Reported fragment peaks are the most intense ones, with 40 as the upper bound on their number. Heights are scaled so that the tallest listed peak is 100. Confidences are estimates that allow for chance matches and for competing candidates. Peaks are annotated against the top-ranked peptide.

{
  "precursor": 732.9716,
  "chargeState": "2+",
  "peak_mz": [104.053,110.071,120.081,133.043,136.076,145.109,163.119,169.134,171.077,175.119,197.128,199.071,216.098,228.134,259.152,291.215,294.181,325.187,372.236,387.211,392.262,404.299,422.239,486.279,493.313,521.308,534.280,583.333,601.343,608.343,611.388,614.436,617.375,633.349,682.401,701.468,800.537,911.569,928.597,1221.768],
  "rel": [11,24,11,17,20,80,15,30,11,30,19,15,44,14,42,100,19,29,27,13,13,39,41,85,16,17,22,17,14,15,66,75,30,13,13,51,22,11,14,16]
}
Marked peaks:
145.109	tag ion
291.215	y1
294.181	PPV internal
325.187	PVQ internal
392.262	y6-NH3²⁺
404.299	y2
422.239	PPVQ internal
521.308	PPVQV internal
608.343	PPVQVS internal
611.388	y10²⁺
614.436	y4
701.468	y5
800.537	y6
911.569	y7-NH3
928.597	y7
1221.768	y10
Peptide call: (+144.10)-VPPVQVSPLIK(+144.10)
Confidence: 0.99
Modified residues: an iTRAQ 4-plex tag on the N-terminus and an iTRAQ 4-plex tag on K11
Molecular formula: C64[13C]6H121N15[15N]2O16
Calculated monoisotopic mass: 1463.9319 Da
Explained intensity: 52%
Bonds covered: 7 of 10
Protein's organism: Mus musculus
Observed mass: 1463.929 Da
Order taken from the database: P2-V4, P8-L9

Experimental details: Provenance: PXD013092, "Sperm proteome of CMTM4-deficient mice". Organism: Mus musculus. Experimental condition: material: sperm; itraq mix: Cmtm4 knockout and wild type. The protease here was trypsin. Mass spectrometer: Q Exactive.